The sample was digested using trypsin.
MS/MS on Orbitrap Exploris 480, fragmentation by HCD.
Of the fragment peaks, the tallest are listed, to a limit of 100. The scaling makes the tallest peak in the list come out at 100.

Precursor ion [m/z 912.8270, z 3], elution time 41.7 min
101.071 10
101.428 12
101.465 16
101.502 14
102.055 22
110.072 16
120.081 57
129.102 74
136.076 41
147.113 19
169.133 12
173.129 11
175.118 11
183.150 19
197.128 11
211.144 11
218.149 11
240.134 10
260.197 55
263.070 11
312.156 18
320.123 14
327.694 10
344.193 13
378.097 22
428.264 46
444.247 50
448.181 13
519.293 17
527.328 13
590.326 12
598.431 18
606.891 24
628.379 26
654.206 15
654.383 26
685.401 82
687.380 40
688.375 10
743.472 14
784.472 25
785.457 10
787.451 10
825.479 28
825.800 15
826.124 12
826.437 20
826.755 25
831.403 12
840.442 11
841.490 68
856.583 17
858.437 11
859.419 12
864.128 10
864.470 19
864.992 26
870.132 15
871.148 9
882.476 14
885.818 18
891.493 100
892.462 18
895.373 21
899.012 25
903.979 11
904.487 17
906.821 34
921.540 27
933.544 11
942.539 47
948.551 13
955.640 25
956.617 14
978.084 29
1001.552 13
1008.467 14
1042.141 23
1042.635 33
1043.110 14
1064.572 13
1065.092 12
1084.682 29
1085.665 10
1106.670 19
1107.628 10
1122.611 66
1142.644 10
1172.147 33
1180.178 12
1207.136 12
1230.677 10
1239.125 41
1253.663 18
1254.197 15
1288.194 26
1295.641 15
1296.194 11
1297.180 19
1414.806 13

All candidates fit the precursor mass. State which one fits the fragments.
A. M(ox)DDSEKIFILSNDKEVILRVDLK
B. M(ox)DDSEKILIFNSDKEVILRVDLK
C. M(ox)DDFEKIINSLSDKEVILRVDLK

C fits best.

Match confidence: 99%
Annotated peaks: 147.113: y_1 | 260.197: y_2 | 743.472: y_6 | 955.640: y_8 | 1084.682: y_9 | 606.891: y_10++ | 1414.806: y_12 | 864.992: y_15++ | 921.540: y_16++ | 978.084: y_17++ | 1042.141: y_18++ | 1106.670: y_19++ | 1180.178: y_20++ | 263.070: b_2 | 378.097: b_3 | 654.206: b_5 | 895.373: b_7 | 1008.467: b_8 | 1239.125: b_21++ | 129.102: y_1-H2O | 891.493: parent-CH4SO+++ | 906.821: parent-H2O+++ | 444.247: int. LSDK | 102.055: E immonium | 120.081: F immonium | 1042.635: y_18++ isotope